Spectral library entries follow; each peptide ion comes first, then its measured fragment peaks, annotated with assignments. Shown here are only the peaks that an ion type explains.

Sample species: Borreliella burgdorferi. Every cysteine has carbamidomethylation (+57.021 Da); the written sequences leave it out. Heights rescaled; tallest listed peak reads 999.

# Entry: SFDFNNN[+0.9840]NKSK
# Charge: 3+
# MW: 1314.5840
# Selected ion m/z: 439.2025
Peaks
[120.081]=999 = immonium F
[129.102]=852 = y1-H2O
[130.086]=241 = y1-NH3
[147.113]=412 = y1
[207.113]=742 = a2
[217.097]=78 = b2-H2O
[234.145]=130 = y2
[235.108]=689 = b2
[263.103]=153 = internal FD
[350.136]=40 = b3
[476.284]=109 = y4
[483.738]=41 = y8(2+)
[591.311]=96 = y5
[705.355]=83 = y6
[802.371]=101 = y7-NH3
[819.397]=137 = y7
$$$$
How sure: very likely, 85%
Close rivals: SFDFNNNN[+0.9840]KSK, long shot, 5%

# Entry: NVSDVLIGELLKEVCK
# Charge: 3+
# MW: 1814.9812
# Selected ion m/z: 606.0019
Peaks
[102.055]=38 = immonium E
[129.102]=237 = y1-H2O
[130.087]=70 = y1-NH3
[133.043]=40 = immonium C(cam)
[147.113]=61 = y1
[169.097]=214 = internal VS-H2O
[175.072]=41 = internal SD-CO
[185.165]=49 = internal VL-CO
[186.124]=999 = a2
[187.108]=61 = internal VS
[197.092]=41 = b2-NH3
[203.067]=91 = internal SD
[213.159]=58 = internal VL
[214.119]=213 = b2
[284.125]=49 = b3-NH3
[289.134]=48 = y2-H2O
[300.156]=97 = internal IGE
[301.153]=40 = b3
[302.135]=551 = internal VSD
[307.144]=153 = y2
[328.187]=59 = internal DVL
[406.213]=52 = y3
[413.241]=59 = internal LIGE
[415.219]=181 = internal SDVL
[535.256]=126 = y4
[538.293]=102 = y9(2+)
[594.839]=126 = y10(2+)
[651.378]=108 = y11(2+)
[663.351]=170 = y5
[776.434]=101 = y6
[801.943]=165 = y14(2+)
[1018.562]=91 = y8
[1075.583]=650 = y9
[1188.668]=284 = y10
[1301.750]=62 = y11
$$$$
How sure: near certain, 99%

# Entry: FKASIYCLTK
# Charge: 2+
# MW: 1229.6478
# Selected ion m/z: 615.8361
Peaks
[86.098]=141 = immonium L/I
[101.109]=22 = immonium K
[120.082]=69 = immonium F
[129.104]=999 = y1-H2O
[130.088]=63 = y1-NH3
[136.077]=29 = immonium Y
[147.114]=115 = y1
[248.164]=21 = y2
[276.174]=31 = b2
[347.210]=16 = b3
[361.248]=17 = y3
[521.281]=28 = y4
[684.346]=24 = y5
[884.457]=27 = y7
[955.500]=54 = y8
$$$$
How sure: near certain, 99%